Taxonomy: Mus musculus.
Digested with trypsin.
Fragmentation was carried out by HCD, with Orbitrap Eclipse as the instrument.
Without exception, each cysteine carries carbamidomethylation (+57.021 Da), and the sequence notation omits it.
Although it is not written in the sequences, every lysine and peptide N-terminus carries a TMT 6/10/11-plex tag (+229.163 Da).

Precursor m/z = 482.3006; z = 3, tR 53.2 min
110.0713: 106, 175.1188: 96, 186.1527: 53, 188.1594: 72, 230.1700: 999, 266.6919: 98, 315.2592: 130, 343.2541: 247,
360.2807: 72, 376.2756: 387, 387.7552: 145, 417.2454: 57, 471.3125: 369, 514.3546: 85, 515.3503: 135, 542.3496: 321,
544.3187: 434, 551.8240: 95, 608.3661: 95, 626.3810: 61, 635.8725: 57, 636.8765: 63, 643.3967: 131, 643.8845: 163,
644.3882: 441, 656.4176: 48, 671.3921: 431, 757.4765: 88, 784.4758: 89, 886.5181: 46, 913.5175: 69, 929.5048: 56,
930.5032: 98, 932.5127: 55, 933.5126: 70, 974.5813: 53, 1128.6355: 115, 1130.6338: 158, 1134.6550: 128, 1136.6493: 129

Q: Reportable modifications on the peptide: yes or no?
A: The answer is no.

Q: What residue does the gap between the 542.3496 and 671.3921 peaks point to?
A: The spacing comes out at 129.0425. That corresponds to glutamate (E), residue mass 129.0426.

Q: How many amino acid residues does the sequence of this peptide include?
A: It has 8 residues.

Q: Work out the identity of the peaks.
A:
376.2756 y1+ +K
266.6919 y2++ +R
387.7552 y4++ +LE
974.5813 y6+ +AE
551.8240 y7++ +Q
343.2541 b1+ +L
471.3125 b2+ +Q
542.3496 b3+ +A
671.3921 b4+ +E
784.4758 b5+ +L
913.5175 b6+ +E
515.3503 y2-NH3+
644.3882 y3-NH3+
757.4765 y4-NH3+
886.5181 y5-NH3+
315.2592 a1+
514.3546 a3+
643.3967 a4+
230.1700 cleaved tag

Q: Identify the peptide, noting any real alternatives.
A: LQAELERK, 99%

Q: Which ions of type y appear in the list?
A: y1, y2, y4, y6 and y7.

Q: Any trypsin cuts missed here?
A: 1 skipped, after R7.